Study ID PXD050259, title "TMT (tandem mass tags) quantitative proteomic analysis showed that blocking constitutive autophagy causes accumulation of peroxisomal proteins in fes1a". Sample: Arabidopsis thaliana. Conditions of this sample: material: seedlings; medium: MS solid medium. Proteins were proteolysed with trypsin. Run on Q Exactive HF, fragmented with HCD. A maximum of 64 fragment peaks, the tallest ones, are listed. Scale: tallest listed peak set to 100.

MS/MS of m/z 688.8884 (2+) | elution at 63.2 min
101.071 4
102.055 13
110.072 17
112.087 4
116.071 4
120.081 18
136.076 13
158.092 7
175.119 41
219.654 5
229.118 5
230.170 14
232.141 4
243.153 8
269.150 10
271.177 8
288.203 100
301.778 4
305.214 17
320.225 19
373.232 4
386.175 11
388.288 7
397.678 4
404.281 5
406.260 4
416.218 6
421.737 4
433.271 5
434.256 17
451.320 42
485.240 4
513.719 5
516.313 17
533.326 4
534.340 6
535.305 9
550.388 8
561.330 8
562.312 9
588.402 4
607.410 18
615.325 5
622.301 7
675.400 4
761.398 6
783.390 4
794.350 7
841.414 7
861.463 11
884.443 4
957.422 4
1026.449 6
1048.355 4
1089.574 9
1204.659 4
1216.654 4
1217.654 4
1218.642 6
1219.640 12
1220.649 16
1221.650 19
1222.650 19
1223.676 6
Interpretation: [TMTpro]-EQLADLDLR
Certainty: 99%
Theoretical neutral mass: 1375.7632 Da | Backbone bonds with an ion: 6 of 8 | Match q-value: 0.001 | Measured neutral mass: 1375.762 Da
What each peak is:
175.119 y1
288.203 y2
516.313 y4
434.256 b1
562.312 b2
675.400 b3
861.463 b5
1089.574 b7
158.092 y1-NH3
271.177 y2-NH3
406.260 a1
101.071 imm(Q)
102.055 imm(E)
112.087 imm(R-NH3)
305.214 intact tag